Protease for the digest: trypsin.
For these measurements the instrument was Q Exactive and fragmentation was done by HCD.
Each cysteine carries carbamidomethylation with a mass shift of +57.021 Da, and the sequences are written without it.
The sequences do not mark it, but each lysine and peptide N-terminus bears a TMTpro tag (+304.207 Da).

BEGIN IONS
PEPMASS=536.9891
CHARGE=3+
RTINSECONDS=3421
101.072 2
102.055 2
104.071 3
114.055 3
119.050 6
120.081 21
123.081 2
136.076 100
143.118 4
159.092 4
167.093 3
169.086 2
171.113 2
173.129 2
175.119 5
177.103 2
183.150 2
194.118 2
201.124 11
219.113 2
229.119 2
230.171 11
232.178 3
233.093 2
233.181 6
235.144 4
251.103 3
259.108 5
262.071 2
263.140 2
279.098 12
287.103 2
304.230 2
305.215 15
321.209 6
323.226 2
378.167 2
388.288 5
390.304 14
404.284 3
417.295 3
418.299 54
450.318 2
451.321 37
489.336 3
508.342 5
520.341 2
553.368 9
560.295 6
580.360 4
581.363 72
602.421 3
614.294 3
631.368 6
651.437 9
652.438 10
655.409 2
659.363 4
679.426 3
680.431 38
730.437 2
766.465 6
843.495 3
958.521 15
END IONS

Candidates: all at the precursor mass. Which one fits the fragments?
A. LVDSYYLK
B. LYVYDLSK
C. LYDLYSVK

Pick B, LYVYDLSK.

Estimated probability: 98%
Assigned peaks:
Imm-Y 136.076
int(LS-CO) 173.129
int(LS) 201.124
int(DL) 229.119
int(YV-CO) 235.144
int(YD-CO) 251.103
int(YV) 263.140
int(YD) 279.098
whole tag 305.215
int(VYD) 378.167
a1 390.304
b1 418.299
y1 451.321
y2-H2O 520.341
a2 553.368
b2 581.363
y3 651.437
a3 652.438
b3 680.431
y4 766.465
b4 843.495
b5 958.521